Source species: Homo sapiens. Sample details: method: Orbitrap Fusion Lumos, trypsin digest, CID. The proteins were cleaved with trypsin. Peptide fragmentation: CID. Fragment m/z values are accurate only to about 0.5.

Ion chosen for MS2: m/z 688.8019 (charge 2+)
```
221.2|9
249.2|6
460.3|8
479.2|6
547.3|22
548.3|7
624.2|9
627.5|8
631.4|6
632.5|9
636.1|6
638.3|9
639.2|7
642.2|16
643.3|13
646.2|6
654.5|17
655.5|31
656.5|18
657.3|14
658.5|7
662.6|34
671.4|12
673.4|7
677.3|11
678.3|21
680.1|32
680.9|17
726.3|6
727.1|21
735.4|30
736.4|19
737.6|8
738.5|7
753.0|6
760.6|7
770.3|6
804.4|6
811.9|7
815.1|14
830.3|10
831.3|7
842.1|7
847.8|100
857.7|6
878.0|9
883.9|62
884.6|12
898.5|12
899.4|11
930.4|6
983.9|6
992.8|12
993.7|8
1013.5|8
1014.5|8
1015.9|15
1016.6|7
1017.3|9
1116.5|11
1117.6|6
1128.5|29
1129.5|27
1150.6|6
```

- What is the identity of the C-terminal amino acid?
  R (arginine).

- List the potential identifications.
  {"TFDDYGMSWVR": "high"}

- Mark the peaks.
  221.2: a2 | 249.2: b2 | 460.3: y3 | 479.2: b4 | 547.3: y4 | 548.3: y4 M+1 | 624.2: b5-18 | 638.3: y10^2 | 642.2: b5 | 678.3: y5 | 680.1: prec-18^2 | 735.4: y6 | 830.3: b7 | 898.5: y7 | 1013.5: y8 | 1128.5: y9

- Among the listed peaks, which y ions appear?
  y3, y4, y5, y6, y7, y8, y9 and y10.

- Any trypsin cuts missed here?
  It has none.

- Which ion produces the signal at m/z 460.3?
  You are looking at y3 at m/z 460.3, which corresponds to the last 3 residues (WVR), charge 1+.